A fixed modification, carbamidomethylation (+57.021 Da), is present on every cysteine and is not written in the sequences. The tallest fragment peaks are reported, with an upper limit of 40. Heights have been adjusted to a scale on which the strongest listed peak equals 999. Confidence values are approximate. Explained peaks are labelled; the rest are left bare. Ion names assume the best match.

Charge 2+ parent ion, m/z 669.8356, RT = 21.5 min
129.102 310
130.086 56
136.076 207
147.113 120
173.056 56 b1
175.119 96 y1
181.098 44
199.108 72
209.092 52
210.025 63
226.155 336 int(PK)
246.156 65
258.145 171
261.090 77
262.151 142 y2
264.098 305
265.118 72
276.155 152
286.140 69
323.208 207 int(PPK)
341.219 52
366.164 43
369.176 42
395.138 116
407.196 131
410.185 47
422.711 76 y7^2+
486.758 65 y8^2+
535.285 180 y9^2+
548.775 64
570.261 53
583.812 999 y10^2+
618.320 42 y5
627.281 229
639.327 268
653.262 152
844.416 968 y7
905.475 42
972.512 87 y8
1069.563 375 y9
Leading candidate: [Carbamyl]-EPPKPEQVESR
Confidence: confident, 99%
Elemental formula: C56H91N17O21
Calculated monoisotopic mass: 1337.6575 Da
Bonds covered: 7 of 10
Protein: Perilipin-3 (PLIN3, O60664)
Taxon: Homo sapiens
Precursor neutral mass: 1337.657 Da
Residues the ladder does not order: P5-E6, Q7-E9

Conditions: The biological source of the sample is Homo sapiens. Experimental condition: clinical group: histologically normal; time: adult; material: CD4+ T cells; extract: basic reversed-phase peptide fractionation; method: basic reversed-phase fractionation, LTQ Orbitrap Elite; fraction: 03. Digest: trypsin. Note that fragmentation was by HCD.